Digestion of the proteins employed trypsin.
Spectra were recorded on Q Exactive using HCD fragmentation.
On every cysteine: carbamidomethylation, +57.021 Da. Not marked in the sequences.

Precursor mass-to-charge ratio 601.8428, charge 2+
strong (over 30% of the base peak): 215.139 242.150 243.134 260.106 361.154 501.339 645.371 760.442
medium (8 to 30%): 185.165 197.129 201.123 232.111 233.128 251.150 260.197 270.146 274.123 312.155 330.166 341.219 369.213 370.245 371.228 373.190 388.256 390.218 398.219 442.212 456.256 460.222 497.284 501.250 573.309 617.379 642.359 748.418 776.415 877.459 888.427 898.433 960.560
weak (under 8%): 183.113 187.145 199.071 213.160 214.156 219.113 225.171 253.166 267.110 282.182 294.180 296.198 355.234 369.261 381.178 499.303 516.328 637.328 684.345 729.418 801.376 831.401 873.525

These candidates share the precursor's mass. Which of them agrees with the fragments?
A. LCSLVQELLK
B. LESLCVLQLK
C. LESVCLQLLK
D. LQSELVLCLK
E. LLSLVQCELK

Answer: B
Ion types: b and y; matched: 4 for A, 8 for B, 6 for C, 2 for D and 1 for E.

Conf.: 99%
Ions assigned: 215.139 = a2, 243.134 = b2, 260.197 = y2, 312.155 = b3-H2O, 330.166 = b3, 341.219 = int. VLQ, 355.234 = int. LQL, 361.154 = int. SLC, 370.245 = y3-H2O, 371.228 = y3-NH3, 373.190 = int. LCV, 388.256 = y3, 460.222 = int. SLCV, 501.250 = int. CVLQ, 501.339 = y4, 684.345 = b6-H2O, 760.442 = y6, 873.525 = y7, 960.560 = y8